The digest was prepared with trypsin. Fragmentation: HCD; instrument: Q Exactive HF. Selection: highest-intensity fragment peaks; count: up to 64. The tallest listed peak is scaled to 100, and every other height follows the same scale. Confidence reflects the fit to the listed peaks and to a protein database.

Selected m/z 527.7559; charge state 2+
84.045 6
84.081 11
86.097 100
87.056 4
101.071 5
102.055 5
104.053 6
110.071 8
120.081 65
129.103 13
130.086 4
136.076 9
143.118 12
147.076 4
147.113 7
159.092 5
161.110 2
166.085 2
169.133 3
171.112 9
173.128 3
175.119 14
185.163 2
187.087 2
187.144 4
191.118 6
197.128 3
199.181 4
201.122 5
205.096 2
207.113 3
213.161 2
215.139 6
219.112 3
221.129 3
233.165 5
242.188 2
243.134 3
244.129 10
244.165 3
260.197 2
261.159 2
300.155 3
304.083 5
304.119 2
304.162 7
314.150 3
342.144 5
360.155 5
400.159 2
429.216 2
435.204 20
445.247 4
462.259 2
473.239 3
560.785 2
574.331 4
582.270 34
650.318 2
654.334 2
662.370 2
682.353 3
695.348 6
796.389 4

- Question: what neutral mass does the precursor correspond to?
  The value is 1053.497 Da, the product of (m/z − 1.00728) and 2.

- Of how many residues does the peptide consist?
  8 amino acid residues.

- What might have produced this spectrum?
  (-17.03)-QTFLFMER (confidence 99%)

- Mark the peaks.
  86.10 (imm(L/I)) | 120.08 (imm(F)) | 582.27 (y4) | 435.20 (y3) | 175.12 (y1) | 304.16 (y2) | 695.35 (y5) | 84.05 (a1) | 104.05 (imm(M)) | 102.06 (imm(E)) | 233.17 (FL-CO internal) | 342.14 (b3-H2O) | 360.16 (b3) | 101.07 (imm(Q)) | 445.25 (a4) | 473.24 (b4) | 261.16 (FL internal)